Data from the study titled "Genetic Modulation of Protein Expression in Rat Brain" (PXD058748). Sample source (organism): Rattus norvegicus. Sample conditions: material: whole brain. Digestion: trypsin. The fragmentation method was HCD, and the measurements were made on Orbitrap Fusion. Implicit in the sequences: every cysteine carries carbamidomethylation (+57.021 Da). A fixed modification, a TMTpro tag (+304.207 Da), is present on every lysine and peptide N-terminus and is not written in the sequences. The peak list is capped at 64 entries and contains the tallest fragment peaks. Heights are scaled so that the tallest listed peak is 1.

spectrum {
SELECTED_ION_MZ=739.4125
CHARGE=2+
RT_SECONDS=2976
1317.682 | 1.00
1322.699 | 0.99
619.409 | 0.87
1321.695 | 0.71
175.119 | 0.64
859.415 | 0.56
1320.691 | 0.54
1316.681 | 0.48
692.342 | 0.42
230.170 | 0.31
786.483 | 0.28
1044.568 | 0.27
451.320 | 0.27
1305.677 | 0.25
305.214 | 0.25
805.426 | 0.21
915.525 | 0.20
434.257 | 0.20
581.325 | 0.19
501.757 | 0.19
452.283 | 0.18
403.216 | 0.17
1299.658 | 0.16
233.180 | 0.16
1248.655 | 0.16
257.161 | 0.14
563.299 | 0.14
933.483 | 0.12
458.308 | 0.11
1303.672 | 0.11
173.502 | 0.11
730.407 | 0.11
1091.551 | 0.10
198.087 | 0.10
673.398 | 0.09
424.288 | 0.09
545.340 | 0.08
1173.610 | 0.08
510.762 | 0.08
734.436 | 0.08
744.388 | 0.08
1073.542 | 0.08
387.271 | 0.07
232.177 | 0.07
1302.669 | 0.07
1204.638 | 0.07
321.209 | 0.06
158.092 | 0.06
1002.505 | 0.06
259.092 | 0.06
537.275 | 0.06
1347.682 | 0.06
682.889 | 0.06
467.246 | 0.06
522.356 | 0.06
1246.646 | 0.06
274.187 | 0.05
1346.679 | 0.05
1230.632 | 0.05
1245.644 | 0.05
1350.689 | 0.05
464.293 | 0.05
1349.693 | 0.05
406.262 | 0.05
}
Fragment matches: y1 (175.119) | y2 (274.187) | y3 (387.271) | y4 (458.308) | y5 (545.340) | y6 (673.398) | y7 (786.483) | y8 (915.525) | y9 (1044.568) | b1 (434.257) | b2 (563.299) | b3 (692.342) | b4 (805.426) | b5 (933.483) | b7 (1091.551) | b8 (1204.638) | y1-NH3 (158.092) | y2-NH3 (257.161) | b6-H2O (1002.505) | b7-H2O (1073.542) | a1 (406.262) | precursor-H2O(2+) (730.407) | tag ion (305.214)
Putative peptide: EEELQSALVR (confidence 99%)
Modifications: only the fixed ones
Monoisotopic mass: 1476.8109 Da
Matched intensity: 30%
Protein match: Myosin heavy chain 14 (Myh14, A0A8I6A9A3)
Measured neutral mass: 1476.810 Da
Order taken from the database: none